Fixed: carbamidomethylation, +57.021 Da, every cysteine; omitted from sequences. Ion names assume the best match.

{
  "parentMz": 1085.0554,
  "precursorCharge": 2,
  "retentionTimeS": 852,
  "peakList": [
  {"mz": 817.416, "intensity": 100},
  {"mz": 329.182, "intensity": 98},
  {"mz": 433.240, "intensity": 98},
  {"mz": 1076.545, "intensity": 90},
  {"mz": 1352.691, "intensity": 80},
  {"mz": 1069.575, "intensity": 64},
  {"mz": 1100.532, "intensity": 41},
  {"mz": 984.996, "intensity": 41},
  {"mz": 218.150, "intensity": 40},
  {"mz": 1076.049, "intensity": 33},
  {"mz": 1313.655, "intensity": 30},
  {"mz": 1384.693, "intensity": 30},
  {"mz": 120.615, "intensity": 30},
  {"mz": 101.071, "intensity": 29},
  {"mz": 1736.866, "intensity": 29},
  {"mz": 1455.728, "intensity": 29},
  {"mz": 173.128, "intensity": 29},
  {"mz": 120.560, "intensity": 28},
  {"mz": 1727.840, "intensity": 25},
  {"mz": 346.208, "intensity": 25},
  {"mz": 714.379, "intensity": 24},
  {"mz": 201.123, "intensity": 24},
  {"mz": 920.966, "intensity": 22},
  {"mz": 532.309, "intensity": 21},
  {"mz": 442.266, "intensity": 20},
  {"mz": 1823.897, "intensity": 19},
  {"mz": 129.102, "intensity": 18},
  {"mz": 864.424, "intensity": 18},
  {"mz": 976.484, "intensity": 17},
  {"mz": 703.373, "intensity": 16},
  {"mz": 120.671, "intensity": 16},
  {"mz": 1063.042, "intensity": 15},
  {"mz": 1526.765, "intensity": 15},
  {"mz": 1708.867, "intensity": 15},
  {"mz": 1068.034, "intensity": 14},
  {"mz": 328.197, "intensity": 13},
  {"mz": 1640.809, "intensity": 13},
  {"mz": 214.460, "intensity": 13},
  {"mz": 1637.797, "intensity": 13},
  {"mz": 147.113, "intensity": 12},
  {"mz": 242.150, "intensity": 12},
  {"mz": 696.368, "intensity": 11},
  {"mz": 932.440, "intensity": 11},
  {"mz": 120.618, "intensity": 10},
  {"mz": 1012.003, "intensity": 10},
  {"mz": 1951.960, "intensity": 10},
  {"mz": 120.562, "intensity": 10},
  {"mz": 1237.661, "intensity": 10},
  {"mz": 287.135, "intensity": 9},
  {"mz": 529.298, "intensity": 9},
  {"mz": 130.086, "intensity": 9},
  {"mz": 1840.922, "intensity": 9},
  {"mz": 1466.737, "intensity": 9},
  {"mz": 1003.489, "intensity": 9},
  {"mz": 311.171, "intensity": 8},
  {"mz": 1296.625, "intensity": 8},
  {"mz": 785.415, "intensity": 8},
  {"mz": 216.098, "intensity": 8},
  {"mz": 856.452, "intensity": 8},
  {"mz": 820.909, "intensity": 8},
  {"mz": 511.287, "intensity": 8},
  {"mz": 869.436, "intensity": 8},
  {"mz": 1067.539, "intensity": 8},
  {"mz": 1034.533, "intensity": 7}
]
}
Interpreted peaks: 147.113 (y1+); 218.150 (y2+); 346.208 (y3+); 433.240 (y4+); 532.309 (y5+); 703.373 (y7+); 817.416 (y8+); 932.440 (y9+); 1003.489 (y10+); 1100.532 (y11+); 1313.655 (y13+); 1384.693 (y14+); 1455.728 (y15+); 1526.765 (y16+); 1640.809 (y17+); 820.909 (y17++); 1727.840 (y18+); 864.424 (y18++); 1840.922 (y19+); 920.966 (y19++); 984.996 (y20++); 1034.533 (y21++); 201.123 (b2+); 329.182 (b3+); 442.266 (b4+); 529.298 (b5+); 714.379 (b7+); 785.415 (b8+); 856.452 (b9+); 1069.575 (b11+); 1237.661 (b13+); 1352.691 (b14+); 1466.737 (b15+); 1637.797 (b17+); 1736.866 (b18+); 1823.897 (b19+); 1951.960 (b20+); 976.484 (b20++); 1012.003 (b21++); 129.102 (y1-H2O+); 130.086 (y1-NH3+); 328.197 (y3-H2O+); 1296.625 (y13-NH3+); 311.171 (b3-H2O+); 511.287 (b5-H2O+); 696.368 (b7-H2O+); 173.128 (a2+); 1708.867 (a18+); 1076.049 (p-H2O++); 1076.545 (p-NH3++); 216.098 (internal SQ); 242.150 (internal QL); 287.135 (internal SQA); 101.071 (Q immonium)
Best hit: TVQLSNAAAGRPADNGNVSQAK (confidence 99%)
Calculated mass: 2168.0934 Da
Precursor mass error: +1.3 ppm
Matched intensity: 90%
Bond coverage: 19 of 21
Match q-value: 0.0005
Residues the ladder does not order: G10-R11, G16-N17

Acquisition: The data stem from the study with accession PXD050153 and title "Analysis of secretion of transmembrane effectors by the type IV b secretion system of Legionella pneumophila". The sample analysed here came from Legionella pneumophila. Digestion enzyme: trypsin. The instrument in this experiment was Q Exactive; ions were fragmented by HCD.